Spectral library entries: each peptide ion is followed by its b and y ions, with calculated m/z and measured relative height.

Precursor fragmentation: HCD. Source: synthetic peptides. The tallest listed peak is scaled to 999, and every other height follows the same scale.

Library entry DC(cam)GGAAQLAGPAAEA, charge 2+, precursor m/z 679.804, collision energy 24
219.098/334 [y2]
290.135/185 [y3]
390.108/139 [b4]
458.225/355 [y5]
461.145/266 [b5]
515.246/999 [y6]
532.182/223 [b6]
586.283/642 [y7]
660.241/370 [b7]
699.367/390 [y8]
773.325/504 [b8]
844.362/620 [b9]
901.383/426 [b10]
1069.473/208 [b12]
1140.510/375 [b13]

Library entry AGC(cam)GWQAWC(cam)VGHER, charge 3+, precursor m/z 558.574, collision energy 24
129.066/41 [b2]
289.096/247 [b3]
472.214/77 [y7 2+]
498.242/79 [y4]
507.732/197 [y8 2+]
571.762/188 [y9 2+]
664.801/86 [y10 2+]
693.312/999 [y11 2+]
757.341/83 [y6]
773.327/360 [y12 2+]
801.838/213 [y13 2+]
943.420/85 [y7]

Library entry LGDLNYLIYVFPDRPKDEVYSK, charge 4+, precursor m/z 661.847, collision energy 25
147.113/10 [y1]
171.113/95 [b2]
234.145/30 [y2]
286.140/95 [b3]
374.536/14 [y9 3+]
397.208/21 [y3]
399.224/26 [b4]
445.230/73 [y11 3+]
483.251/13 [y8 2+]
494.253/180 [y12 3+]
513.267/60 [b5]
527.275/56 [y13 3+]
561.301/37 [y9 2+]
581.630/248 [y14 3+]
618.815/19 [y10 2+]
619.324/133 [y15 3+]
625.319/36 [y5]
657.019/46 [y16 3+]
667.341/999 [y11 2+]
676.330/298 [b6]
711.374/40 [y17 3+]
740.875/948 [y12 2+]
749.388/65 [y18 3+]
750.060/62 [b19 3+]
787.083/52 [y19 3+]
789.414/306 [b7]
790.409/782 [y13 2+]
825.425/115 [y20 3+]
844.432/223 [y21 3+]
871.941/940 [y14 2+]
902.498/242 [b8]
928.483/421 [y15 2+]
965.494/8 [y8]
985.025/113 [y16 2+]
1065.562/131 [b9]
1066.557/119 [y17 2+]
1123.578/21 [y18 2+]
1124.586/20 [b19 2+]
1164.630/56 [b10]

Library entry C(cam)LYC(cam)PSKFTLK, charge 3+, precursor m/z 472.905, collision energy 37
147.113/644 [y1]
260.197/178 [y2]
274.122/360 [b2]
361.245/256 [y3]
410.750/255 [y7 2+]
437.185/247 [b3]
455.202/21 [b7 2+]
490.765/209 [y8 2+]
508.313/366 [y4]
572.297/52 [y9 2+]
597.216/40 [b4]
636.408/181 [y5]
723.440/258 [y6]
820.493/999 [y7]
980.523/74 [y8]

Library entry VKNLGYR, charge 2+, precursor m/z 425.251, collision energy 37
175.119/380 [y1]
395.204/85 [y3]
508.288/300 [y4]
622.331/999 [y5]
750.426/73 [y6]